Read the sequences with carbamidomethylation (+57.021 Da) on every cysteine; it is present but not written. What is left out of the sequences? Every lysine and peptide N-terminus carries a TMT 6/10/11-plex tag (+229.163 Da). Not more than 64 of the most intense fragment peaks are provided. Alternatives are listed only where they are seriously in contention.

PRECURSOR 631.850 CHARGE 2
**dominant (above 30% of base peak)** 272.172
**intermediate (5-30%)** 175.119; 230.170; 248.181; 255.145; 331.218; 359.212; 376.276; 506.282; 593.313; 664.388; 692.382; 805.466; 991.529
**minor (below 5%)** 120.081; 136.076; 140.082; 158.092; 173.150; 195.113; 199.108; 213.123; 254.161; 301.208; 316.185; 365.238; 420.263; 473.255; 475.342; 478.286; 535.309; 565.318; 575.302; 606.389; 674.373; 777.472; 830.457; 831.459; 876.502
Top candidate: EFSVIADPR (prob. 99%)
Mods: only the fixed ones
Molecular formula: C54[13C]4H92N13[15N]O17
Explained intensity: 86%
Bonds covered: 8 of 8
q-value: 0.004
Taxon: Homo sapiens
Precursor neutral mass: 1261.685 Da
Termini: one end was not made by the enzyme
Residues the ladder does not order: none
Peak identities: 120.081 (Imm-F) | 158.092 (y1-NH3) | 175.119 (y1) | 230.170 (cleaved tag) | 254.161 (y2-H2O) | 255.145 (y2-NH3) | 272.172 (y2) | 331.218 (a1) | 359.212 (b1) | 478.286 (a2) | 506.282 (b2) | 565.318 (a3) | 575.302 (b3-H2O) | 593.313 (b3) | 664.388 (a4) | 674.373 (b4-H2O) | 692.382 (b4) | 777.472 (a5) | 805.466 (b5) | 876.502 (b6) | 991.529 (b7)

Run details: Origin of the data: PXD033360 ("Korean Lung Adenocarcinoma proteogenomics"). Organism of origin: Homo sapiens. Sample conditions: material: lung tissue; clinical group: never-smoker lung adenocarcinoma without EGFR or ALK alteration; extract: tryptic peptides, high-pH reversed-phase fraction, global proteome; fraction: 11. Protease: trypsin. The measurements used Q Exactive as the mass spectrometer and HCD for fragmentation.